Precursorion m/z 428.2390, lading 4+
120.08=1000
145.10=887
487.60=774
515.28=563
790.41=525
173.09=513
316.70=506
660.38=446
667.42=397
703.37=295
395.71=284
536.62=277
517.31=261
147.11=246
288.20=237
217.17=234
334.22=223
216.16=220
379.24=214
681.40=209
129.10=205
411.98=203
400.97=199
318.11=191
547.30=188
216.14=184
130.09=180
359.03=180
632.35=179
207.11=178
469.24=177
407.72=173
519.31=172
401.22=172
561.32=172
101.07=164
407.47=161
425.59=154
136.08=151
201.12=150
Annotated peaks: y1 = 147.11; y4 = 517.31; y6 = 703.37; y7 = 790.41; y7^2 = 395.71; y8^2 = 469.24; b4 = 561.32; b5 = 660.38; y1-H2O = 129.10; y1-NH3 = 130.09; internal-YRQV = 547.30; immonium Q = 101.07; immonium F = 120.08; immonium Y = 136.08
Match: LYRQVLFSADDRVK
Estimated confidence: 99%
Chemical formula: C77H124N22O22 | Monoisotopic mass: 1708.9261 Da | Precursor mass error: +0.5 ppm | Intensity explained: 36% | Taxon: Mus musculus | Neutral mass: 1708.927 Da | Residues whose order the peaks leave open: L1-Q4, A9-D10, D11-V13

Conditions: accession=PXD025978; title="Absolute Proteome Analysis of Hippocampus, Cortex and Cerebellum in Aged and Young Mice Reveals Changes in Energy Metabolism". The sample was taken from Mus musculus. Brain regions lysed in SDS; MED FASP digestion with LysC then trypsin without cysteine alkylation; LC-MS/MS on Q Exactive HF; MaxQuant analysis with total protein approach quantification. Sample conditions: strain: C57BL/10J; extract: SDS lysate, MED FASP LysC and trypsin digest. Proteolysis was carried out with trypsin. Instrument and fragmentation method: Q Exactive HF, HCD.